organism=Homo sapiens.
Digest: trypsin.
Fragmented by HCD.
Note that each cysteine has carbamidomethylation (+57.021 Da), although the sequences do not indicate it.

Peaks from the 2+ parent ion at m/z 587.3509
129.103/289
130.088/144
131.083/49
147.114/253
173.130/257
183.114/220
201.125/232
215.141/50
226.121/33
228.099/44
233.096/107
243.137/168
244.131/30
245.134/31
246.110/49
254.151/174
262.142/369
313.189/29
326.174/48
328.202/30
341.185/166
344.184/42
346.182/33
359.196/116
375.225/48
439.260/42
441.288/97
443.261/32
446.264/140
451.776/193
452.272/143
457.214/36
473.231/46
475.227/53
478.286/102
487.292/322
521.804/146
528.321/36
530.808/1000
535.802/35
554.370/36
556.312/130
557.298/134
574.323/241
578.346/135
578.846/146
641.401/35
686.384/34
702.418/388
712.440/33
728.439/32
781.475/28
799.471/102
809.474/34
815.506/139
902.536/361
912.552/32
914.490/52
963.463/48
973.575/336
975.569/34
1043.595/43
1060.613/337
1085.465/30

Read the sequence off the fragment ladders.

Neutral precursor mass: 1172.687 Da, from m/z 587.3509 at charge 2+.

y ladder from the C-terminus, baseline water + proton = 19.018:
y1 147.114: +128.096 = K
y2 262.142: +115.028 = D
y3 375.225: +113.083 = L/I
y4 446.264: +71.039 = A
y5 574.323: +128.059 = Q
y6 702.418: +128.095 = K
y7 815.506: +113.088 = L/I
y8 902.536: +87.030 = S
y9 973.575: +71.039 = A
y10 1060.613: +87.038 = S
From the last y ion up to MH+: 113.08 = L/I

We read the b series from the N-terminus, starting from a proton (1.007):
b2 201.125: +200.118 = a gap (could be L/I + S, or T + V, in either order)
b4 359.196: +158.071 = a gap (could be A + S, or G + T, in either order)
b? 728.439: +369.243 = residues not identified by this step
b? 799.471: +71.032 = A
b? 912.552: +113.081 = L/I
From the final b ion to the whole peptide (MH+ minus water): 243.13 = a gap (could be D + K, or R + S, in either order)

The matched peptide is ISASLKQALDK, calculated mass 1172.676 Da. The steps do not tell L from I, so the letters chosen there are not shown by the ladders.

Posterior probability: 99%
Matched peaks:
129.103  y(1)-H2O
130.088  y(1)-NH3
147.114  y(1)
173.130  a(2)
183.114  b(2)-H2O
201.125  b(2)
228.099  int. SAS-H2O
244.131  y(2)-H2O
246.110  int. SAS
254.151  b(3)-H2O
262.142  y(2)
313.189  int. QAL
328.202  int. KQA
341.185  b(4)-H2O
359.196  b(4)
375.225  y(3)
441.288  int. LKQA
443.261  y(8)-NH3(2+)
446.264  y(4)
451.776  y(8)(2+)
478.286  y(9)-H2O(2+)
487.292  y(9)(2+)
521.804  y(10)-H2O(2+)
530.808  y(10)(2+)
556.312  y(5)-H2O
557.298  y(5)-NH3
574.323  y(5)
578.346  prec-H2O(2+)
578.846  prec-H2O(2+) isotope
702.418  y(6)
728.439  b(7)
799.471  b(8)
815.506  y(7)
902.536  y(8)
912.552  b(9)
973.575  y(9)
1060.613  y(10)